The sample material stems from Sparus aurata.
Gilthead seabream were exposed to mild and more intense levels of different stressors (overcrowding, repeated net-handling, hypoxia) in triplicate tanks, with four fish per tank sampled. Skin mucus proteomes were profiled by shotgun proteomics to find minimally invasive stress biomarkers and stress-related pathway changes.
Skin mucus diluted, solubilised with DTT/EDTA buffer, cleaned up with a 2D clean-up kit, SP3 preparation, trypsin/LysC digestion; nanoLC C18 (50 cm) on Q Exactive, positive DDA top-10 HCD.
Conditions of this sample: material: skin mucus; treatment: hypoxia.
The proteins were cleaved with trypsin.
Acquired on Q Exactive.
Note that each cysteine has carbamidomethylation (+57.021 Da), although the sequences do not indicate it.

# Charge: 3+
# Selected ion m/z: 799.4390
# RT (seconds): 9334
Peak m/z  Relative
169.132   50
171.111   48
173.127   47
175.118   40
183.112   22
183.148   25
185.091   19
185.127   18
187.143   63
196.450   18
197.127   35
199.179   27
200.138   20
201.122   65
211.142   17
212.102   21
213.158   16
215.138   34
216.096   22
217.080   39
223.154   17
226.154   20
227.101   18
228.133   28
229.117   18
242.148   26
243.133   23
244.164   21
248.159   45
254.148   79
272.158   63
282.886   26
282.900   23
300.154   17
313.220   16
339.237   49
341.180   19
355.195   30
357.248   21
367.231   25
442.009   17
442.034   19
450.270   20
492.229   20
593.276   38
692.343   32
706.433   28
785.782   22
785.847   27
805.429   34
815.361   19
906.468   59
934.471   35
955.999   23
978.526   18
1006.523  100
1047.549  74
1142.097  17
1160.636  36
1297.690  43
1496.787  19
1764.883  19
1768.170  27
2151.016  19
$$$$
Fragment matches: [(171.111, "b2"), (173.127, "internal TV-CO"), (183.112, "internal TV-H2O"), (187.143, "internal TI-CO"), (197.127, "internal TI-H2O"), (201.122, "internal TV"), (213.158, "internal LV"), (215.138, "internal TI"), (217.080, "internal SE"), (229.117, "internal EV"), (243.133, "internal LE"), (244.164, "a3"), (248.159, "y2"), (254.148, "b3-H2O"), (272.158, "b3"), (300.154, "internal EVA"), (367.231, "b4-H2O"), (492.229, "y4"), (593.276, "y5"), (692.343, "y6"), (805.429, "y7"), (906.468, "y16^2"), (934.471, "y8"), (955.999, "y17^2"), (1006.523, "y18^2"), (1047.549, "y9"), (1142.097, "y21^2"), (1160.636, "y10"), (1297.690, "y11"), (1496.787, "y13")]
Matches: {"LGTITVSEVAQHILELVTDETK": "very strong"}
Modifications: none | Formula: C105H178N26O37 | Explained intensity: 60% | Protein: 15-hydroxyprostaglandin dehydrogenase [NAD(+)] (zgc:56585, A0A671YDM0) | Taxon: Sparus aurata